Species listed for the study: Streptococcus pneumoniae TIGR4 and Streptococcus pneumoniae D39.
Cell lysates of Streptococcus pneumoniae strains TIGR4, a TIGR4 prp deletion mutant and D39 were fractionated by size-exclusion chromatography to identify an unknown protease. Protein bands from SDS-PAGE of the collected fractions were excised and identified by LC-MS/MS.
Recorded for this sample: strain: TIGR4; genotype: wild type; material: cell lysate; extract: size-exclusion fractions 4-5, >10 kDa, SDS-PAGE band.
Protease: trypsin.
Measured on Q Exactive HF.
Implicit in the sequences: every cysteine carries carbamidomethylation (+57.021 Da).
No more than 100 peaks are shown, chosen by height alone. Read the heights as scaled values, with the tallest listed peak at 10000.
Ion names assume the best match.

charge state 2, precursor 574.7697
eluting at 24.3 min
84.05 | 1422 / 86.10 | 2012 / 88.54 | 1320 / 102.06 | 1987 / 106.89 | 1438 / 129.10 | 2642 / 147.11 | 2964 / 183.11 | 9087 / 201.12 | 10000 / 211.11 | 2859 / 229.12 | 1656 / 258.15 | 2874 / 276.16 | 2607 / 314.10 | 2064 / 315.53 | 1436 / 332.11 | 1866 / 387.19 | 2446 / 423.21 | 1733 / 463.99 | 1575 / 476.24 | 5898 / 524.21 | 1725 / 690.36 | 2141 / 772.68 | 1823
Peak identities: imm E-H2O 84.05 | imm L/I 86.10 | a1 102.06 | y1-H2O 129.10 | y1 147.11 | a2 201.12 | b2-H2O 211.11 | b2 229.12 | y2-H2O 258.15 | y2 276.16 | y3-H2O 387.19 | y4 476.24 | y6 690.36
Top hit: EVDDTIAEEK
Probability: 99%
Also possible: none
Elemental formula: C47H77N11O22; Calculated mass: 1147.5245 Da; Mass error: +0.3 ppm; Intensity explained: 63%; Protein: Foldase protein PrsA (prsA, Q04KU8); Protein positions: 78-87; Organism: Streptococcus pneumoniae